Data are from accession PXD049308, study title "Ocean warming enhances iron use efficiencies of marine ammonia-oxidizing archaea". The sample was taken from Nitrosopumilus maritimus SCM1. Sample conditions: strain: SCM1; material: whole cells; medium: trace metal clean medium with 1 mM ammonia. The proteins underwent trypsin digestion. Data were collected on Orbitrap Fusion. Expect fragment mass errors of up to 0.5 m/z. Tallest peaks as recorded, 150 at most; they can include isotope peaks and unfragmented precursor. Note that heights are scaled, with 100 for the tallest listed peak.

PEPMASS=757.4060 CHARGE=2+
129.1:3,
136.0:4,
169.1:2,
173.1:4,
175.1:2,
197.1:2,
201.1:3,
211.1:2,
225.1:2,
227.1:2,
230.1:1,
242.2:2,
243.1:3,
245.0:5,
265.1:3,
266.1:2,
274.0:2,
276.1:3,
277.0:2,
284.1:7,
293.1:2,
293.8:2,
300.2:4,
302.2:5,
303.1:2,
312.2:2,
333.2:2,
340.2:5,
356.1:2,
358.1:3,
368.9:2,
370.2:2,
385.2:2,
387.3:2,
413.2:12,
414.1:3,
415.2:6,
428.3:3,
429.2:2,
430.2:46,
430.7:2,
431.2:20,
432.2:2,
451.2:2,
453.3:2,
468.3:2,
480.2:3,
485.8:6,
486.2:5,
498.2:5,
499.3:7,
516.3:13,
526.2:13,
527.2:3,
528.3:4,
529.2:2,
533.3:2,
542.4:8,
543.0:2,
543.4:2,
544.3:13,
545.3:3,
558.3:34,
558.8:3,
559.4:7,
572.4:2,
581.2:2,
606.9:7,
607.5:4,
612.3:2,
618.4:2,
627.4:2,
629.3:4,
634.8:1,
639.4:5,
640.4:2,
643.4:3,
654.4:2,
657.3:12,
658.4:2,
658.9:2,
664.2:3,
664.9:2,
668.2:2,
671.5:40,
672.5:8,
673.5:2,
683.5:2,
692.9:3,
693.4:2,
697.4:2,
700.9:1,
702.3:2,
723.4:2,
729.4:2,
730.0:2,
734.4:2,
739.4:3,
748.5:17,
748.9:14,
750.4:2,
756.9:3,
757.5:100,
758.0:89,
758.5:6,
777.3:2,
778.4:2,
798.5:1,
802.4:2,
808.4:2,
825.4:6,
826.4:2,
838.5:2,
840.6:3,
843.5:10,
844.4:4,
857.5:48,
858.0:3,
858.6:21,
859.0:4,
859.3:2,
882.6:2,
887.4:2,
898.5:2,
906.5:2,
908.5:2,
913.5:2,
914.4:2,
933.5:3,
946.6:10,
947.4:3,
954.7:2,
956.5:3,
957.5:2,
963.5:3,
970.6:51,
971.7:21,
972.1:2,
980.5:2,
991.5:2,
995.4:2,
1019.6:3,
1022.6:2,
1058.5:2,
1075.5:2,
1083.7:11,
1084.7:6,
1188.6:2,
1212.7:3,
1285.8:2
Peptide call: EGDEILWLKPTGR
Conf.: near certain
Modified residues: none
Molecular formula: C68H108N18O21
Theoretical neutral mass: 1512.7936 Da
Error: +2.5 ppm
Matched intensity: 46%
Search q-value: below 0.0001
Species: Nitrosopumilus maritimus
Neutral mass: 1512.797 Da
Order not fixed by the main ion series: E1-D3, T11-G12
Annotation: [(175.1, "y1"), (333.2, "y3"), (430.2, "y4"), (558.3, "y5"), (671.5, "y6"), (857.5, "y7"), (970.6, "y8"), (485.8, "y8++"), (1083.7, "y9"), (542.4, "y9++"), (1212.7, "y10"), (606.9, "y10++"), (302.2, "b3"), (544.3, "b5"), (657.3, "b6"), (843.5, "b7"), (956.5, "b8"), (654.4, "y6-NH3"), (840.6, "y7-NH3"), (169.1, "b2-H2O"), (284.1, "b3-H2O"), (413.2, "b4-H2O"), (526.2, "b5-H2O"), (639.4, "b6-H2O"), (825.4, "b7-H2O"), (516.3, "a5"), (629.3, "a6"), (748.5, "prec-H2O++"), (414.1, "b4-H2O isotope"), (527.2, "b5-H2O isotope"), (545.3, "b5 isotope"), (640.4, "b6-H2O isotope"), (658.4, "b6 isotope"), (672.5, "y6 isotope"), (826.4, "b7-H2O isotope"), (844.4, "b7 isotope"), (957.5, "b8 isotope"), (971.7, "y8 isotope")]